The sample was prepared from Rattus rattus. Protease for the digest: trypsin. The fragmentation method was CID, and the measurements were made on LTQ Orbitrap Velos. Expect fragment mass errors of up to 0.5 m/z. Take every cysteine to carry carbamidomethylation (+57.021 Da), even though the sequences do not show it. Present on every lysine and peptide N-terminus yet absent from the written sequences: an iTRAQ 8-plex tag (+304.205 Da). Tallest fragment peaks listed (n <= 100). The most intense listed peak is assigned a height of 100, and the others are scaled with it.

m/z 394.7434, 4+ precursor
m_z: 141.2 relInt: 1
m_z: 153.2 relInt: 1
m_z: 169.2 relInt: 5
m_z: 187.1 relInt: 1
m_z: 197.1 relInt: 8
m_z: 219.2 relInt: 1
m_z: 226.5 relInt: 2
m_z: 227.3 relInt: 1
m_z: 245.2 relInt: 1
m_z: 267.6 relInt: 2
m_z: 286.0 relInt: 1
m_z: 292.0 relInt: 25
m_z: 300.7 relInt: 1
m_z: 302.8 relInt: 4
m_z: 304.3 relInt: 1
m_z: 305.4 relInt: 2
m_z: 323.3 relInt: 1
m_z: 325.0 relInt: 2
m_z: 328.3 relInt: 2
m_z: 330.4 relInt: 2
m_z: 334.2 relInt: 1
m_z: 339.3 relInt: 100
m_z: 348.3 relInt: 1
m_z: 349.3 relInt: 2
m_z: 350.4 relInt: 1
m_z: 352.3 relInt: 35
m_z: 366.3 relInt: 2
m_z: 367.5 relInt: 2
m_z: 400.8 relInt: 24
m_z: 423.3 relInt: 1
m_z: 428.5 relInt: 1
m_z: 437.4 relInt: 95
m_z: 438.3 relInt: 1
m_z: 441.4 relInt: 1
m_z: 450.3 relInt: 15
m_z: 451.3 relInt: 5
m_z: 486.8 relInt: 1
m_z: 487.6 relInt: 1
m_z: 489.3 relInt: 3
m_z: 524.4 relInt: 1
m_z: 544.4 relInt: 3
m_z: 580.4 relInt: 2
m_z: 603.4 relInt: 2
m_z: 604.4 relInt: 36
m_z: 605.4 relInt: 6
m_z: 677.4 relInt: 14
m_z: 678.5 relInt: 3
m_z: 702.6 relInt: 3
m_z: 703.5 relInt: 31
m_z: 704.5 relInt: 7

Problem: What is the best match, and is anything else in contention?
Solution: ALDVPVPEK
Probability correct: 99%
Lower-ranked matches: none found

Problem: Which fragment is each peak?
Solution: y3++ 339.3, b4++ 352.3, b5++ 400.8, y5++ 437.4, b6++ 450.3, b2+ 489.3, y7++ 544.4, y2+ 580.4, b3+ 604.4, b3+ isotope 605.4, y3+ 677.4, y3+ isotope 678.5, b4+ 703.5, b4+ isotope 704.5

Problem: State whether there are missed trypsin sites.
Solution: No missed sites.

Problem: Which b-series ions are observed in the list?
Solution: b2, b3, b4, b5 and b6.

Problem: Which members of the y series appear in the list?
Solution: y2, y3, y5 and y7.

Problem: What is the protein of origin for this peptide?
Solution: Fibronectin type III and SPRY domain containing 1-like (Fsd1l, A0A0G2JZ60, Rattus norvegicus), residues 421 to 429.